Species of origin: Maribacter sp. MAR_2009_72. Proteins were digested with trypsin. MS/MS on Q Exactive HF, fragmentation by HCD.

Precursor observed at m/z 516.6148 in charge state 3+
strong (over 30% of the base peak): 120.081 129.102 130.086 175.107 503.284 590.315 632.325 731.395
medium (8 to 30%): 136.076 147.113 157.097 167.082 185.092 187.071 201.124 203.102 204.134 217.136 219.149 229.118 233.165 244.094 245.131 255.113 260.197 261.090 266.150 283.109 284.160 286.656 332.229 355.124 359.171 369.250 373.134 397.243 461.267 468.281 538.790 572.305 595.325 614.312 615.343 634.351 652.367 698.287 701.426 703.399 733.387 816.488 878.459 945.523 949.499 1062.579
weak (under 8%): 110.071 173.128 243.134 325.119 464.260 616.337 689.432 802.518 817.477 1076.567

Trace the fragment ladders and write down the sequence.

Precursor record: m/z 516.6148 | charge 3+ | neutral mass 1546.823 Da.

Reading from the C-terminal end, the y series starts at water plus a proton (19.018):
y1 147.113: +128.095 = K
y2 204.134: +57.021 = G
y3 332.229: +128.095 = K
y4 461.267: +129.038 = E
y5 590.315: +129.048 = E
y6 703.399: +113.084 = L/I
y7 816.488: +113.089 = L/I
y8 945.523: +129.035 = E
y9 1076.567: +131.044 = M
From: last y ion; to: whole peptide (MH+); difference: 471.26 = a stretch of undetermined residues

That gives {471.26}MELLEEKGK; these steps do not settle the rest. Any L could be I.

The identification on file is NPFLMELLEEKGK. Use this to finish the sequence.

471.26: NPFL, 471.248 by calculation
Peptide mass: 1546.807 Da (calculated).

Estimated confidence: strong, 90%
Explained peaks: 120.081: imm F, 129.102: y1-H2O, 130.086: y1-NH3, 147.113: y1, 204.134: y2, 286.656: y5-H2O++, 332.229: y3, 359.171: b3, 461.267: y4, 464.260: y8-H2O++, 538.790: y9++, 572.305: y5-H2O, 590.315: y5, 595.325: y10++, 703.399: y6, 816.488: y7, 945.523: y8, 1076.567: y9
Probably mixed in: TTPSVIAFVEGGEIK, charge 3, m/z 516.62; its peaks: 203.102: b2, 260.197: y2, 503.284: y5, 632.325: y6, 731.395: y7, 878.459: y8, 949.499: y9, 1062.579: y10